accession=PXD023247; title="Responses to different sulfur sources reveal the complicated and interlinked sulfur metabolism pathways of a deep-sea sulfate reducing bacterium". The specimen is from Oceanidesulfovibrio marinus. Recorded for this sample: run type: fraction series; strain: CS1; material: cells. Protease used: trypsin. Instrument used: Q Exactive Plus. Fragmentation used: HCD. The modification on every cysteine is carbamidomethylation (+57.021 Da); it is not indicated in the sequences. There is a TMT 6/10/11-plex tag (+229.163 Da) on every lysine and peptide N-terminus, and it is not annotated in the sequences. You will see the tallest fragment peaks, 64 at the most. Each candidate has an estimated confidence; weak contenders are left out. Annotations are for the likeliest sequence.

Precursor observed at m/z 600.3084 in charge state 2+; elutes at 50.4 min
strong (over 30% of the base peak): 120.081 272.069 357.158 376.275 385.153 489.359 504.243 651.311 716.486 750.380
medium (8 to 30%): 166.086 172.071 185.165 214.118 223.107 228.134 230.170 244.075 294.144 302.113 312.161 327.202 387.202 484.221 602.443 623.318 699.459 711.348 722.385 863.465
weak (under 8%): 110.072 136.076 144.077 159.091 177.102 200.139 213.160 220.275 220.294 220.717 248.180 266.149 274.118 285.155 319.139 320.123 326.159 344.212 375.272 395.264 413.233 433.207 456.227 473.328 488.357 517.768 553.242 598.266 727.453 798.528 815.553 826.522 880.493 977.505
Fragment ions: 166.09 [y1 +F], 223.11 [y2 +G], 344.21 [b1 +N], 504.24 [b2 +C], 651.31 [b3 +F], 750.38 [b4 +V], 863.47 [b5 +L], 977.51 [b6 +N], 319.14 [y3-H2O], 320.12 [y3-NH3], 433.21 [y4-NH3], 623.32 [a3], 722.39 [a4], 285.16 [int LNG], 327.20 [int VLN], 120.08 [immonium F], 230.17 [intact tag]
Call: NCFVLNGF
P(correct): 0.99
Modifications: only the fixed ones
Elemental formula: C52[13C]4H83N12[15N]O14S
Error: +1.2 ppm
Cleavages seen: 7 of 7
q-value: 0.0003
Neutral mass: 1198.602 Da
Cleavage: one end was not made by the enzyme
Residues whose order the peaks leave open: none